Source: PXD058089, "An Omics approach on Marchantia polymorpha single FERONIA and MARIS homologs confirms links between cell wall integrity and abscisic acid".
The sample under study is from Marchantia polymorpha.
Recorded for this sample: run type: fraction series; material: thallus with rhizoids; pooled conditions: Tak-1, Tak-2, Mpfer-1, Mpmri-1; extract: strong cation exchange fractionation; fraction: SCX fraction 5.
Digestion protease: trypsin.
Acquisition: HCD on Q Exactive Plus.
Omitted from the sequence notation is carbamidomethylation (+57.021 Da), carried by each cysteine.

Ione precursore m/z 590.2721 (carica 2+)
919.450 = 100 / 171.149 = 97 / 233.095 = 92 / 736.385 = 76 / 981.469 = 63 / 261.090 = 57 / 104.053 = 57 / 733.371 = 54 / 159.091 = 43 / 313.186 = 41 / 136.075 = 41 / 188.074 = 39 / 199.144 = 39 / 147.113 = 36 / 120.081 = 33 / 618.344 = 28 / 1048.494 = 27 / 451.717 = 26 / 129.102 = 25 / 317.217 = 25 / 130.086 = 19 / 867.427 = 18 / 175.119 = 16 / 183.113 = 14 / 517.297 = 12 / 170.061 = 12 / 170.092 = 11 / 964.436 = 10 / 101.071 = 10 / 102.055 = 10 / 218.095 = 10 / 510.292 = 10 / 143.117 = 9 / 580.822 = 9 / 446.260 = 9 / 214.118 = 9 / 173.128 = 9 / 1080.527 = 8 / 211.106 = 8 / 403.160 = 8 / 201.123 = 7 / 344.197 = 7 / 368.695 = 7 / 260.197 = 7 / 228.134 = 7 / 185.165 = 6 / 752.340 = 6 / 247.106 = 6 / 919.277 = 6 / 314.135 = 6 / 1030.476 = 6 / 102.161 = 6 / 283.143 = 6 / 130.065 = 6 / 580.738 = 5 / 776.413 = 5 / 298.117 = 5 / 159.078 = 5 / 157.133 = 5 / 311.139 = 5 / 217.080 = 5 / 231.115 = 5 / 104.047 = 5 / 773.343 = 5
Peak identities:
- 147.113: y1 +K
- 260.197: y2 +L
- 317.217: y3 +G
- 446.260: y4 +E
- 517.297: y5 +A
- 618.344: y6 +T
- 733.371: y7 +D
- 919.450: y8 +W
- 1048.494: y9 +E
- 261.090: b2 +ME
- 129.102: y1-18
- 130.086: y1-17
- 451.717: y8-17^2
- 1030.476: y9-18
- 233.095: a2
- 217.080: internal-DT
- 403.160: internal-WDT
- 102.055: E immonium
- 104.053: M immonium
- 159.091: W immonium
Call: MEWDTAEGLK 99%
Modifications: none; Chemical formula: C51H78N12O18S; Theoretical neutral mass: 1178.5278 Da; Mass error: +1.6 ppm; Backbone bonds with an ion: 9 of 9; Observed mass: 1178.530 Da; Order not fixed by the main ion series: none
Likely interfering peptide: VVNMPESYLK (2+), giving b2 199.144, b3 313.186, y4 510.292, y6 736.385, y7 867.427, y8 981.469